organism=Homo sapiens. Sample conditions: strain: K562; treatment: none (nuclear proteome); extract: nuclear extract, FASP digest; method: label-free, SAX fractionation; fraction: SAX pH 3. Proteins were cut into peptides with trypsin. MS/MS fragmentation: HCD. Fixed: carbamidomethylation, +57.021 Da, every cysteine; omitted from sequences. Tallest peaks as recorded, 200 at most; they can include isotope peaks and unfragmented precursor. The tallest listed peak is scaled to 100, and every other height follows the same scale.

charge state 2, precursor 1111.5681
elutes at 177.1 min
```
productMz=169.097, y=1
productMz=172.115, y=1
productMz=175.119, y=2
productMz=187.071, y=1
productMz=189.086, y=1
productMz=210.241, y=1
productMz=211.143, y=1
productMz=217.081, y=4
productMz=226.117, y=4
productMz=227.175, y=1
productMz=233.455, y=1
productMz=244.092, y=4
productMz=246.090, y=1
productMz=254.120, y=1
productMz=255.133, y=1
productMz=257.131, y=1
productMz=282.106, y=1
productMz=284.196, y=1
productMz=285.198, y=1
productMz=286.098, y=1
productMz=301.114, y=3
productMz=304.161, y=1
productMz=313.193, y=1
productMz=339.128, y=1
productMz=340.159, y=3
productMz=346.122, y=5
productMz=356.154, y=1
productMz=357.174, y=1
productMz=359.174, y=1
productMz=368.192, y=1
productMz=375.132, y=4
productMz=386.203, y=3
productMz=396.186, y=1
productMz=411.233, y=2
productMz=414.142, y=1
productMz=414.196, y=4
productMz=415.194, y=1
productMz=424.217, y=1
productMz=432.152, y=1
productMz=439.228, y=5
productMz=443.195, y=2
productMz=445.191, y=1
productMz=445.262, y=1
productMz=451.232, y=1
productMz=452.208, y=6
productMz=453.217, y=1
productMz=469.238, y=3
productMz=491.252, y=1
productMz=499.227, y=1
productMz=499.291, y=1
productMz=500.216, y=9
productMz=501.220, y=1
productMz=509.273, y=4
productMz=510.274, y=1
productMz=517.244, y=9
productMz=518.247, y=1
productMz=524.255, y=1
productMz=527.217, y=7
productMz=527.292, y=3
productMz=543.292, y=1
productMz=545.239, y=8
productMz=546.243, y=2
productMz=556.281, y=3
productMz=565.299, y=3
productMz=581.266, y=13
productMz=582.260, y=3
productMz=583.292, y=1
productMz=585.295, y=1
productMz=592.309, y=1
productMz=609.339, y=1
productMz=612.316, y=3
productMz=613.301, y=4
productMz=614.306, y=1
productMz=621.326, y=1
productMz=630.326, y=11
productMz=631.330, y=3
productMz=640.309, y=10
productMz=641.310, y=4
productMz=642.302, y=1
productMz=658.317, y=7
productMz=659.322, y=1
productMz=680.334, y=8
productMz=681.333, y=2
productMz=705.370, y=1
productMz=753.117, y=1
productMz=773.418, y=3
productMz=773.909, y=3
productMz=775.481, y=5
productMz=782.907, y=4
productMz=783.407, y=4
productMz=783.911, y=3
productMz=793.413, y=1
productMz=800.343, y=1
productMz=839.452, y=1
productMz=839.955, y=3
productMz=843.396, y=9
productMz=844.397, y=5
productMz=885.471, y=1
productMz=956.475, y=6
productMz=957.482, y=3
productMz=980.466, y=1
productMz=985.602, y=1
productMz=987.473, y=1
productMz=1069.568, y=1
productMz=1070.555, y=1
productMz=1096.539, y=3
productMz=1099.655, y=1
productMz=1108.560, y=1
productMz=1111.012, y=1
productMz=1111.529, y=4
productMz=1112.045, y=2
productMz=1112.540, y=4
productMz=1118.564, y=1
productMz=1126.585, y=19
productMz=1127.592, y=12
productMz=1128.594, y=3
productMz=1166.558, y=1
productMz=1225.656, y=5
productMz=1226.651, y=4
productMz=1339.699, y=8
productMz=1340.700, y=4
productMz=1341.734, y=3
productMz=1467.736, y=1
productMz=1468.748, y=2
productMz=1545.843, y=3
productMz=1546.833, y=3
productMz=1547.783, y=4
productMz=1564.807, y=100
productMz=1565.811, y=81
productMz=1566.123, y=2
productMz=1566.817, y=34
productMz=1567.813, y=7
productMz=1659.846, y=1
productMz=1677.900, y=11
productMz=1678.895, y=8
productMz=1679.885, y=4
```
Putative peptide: MGGEGLLPQNVGLLYVGGYER
Conf.: high
Modified residues: none
Calculated mass: 2221.1201 Da
Matched intensity: 75%
Precursor neutral mass: 2221.122 Da
Assignments:
  175.12 y1
  187.07 internal GE
  211.14 internal LP
  226.12 internal PQ
  227.18 internal LL
  244.09 internal GGE
  246.09 b3
  284.20 internal GLL
  301.11 internal GGEG
  304.16 y2
  340.16 internal PQN
  357.17 internal GEGL
  375.13 b4
  414.14 b5-H2O
  432.15 b5
  439.23 internal PQNV
  517.24 a6
  518.25 a6 M+1
  545.24 b6
  546.24 b6 M+1
  581.27 y5
  630.33 a7
  631.33 a7 M+1
  640.31 b7-H2O
  641.31 b7-H2O M+1
  658.32 b7
  659.32 b7 M+1
  680.33 y6
  681.33 y6 M+1
  773.91 y14-H2O²⁺
  782.91 y14²⁺
  783.41 y14²⁺ M+1
  783.91 y14²⁺ M+2
  839.45 y15²⁺
  839.96 y15²⁺ M+1
  843.40 y7
  844.40 y7 M+1
  956.48 y8
  957.48 y8 M+1
  1069.57 y9
  1096.54 b11
  1108.56 y10-H2O
  1126.59 y10
  1127.59 y10 M+1
  1128.59 y10 M+2
  1225.66 y11
  1226.65 y11 M+1
  1339.70 y12
  1340.70 y12 M+1
  1467.74 y13
  1468.75 y13 M+1
  1547.78 y14-NH3
  1564.81 y14
  1565.81 y14 M+1
  1566.82 y14 M+2
  1567.81 y14 M+3
  1677.90 y15
  1678.90 y15 M+1
  1679.89 y15 M+2